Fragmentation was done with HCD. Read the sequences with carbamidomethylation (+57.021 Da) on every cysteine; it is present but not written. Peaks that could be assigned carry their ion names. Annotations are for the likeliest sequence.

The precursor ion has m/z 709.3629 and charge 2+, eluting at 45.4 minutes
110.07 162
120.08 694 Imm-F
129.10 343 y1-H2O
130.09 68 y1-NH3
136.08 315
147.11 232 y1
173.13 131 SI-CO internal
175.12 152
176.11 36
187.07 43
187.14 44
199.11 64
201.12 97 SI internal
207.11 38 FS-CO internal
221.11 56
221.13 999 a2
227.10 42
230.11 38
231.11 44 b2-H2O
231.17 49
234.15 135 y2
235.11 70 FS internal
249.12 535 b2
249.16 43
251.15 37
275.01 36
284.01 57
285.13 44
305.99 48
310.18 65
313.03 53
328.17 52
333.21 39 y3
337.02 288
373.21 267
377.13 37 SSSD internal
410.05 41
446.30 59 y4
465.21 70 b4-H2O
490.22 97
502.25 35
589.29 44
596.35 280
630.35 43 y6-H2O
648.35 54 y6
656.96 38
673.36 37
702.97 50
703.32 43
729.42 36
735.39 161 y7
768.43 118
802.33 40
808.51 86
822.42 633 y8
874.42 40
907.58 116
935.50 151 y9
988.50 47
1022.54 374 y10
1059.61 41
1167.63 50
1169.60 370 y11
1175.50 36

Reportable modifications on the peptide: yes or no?
No reportable modification.

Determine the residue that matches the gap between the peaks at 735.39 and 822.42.
Spacing 87.03 -> serine (S), residue mass 87.03.

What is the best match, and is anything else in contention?
TFFSISSSDLVSK 99%

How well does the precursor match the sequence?
A theoretical m/z of 709.3641 puts the error at -1.7 ppm.

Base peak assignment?
The signal at m/z 221.13 corresponds to a2, namely the first 2 residues (TF), charge 1+, minus CO.

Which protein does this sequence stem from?
Vacuolar protein sorting-associated protein 4B (VPS4B, O75351), residues 195 to 207.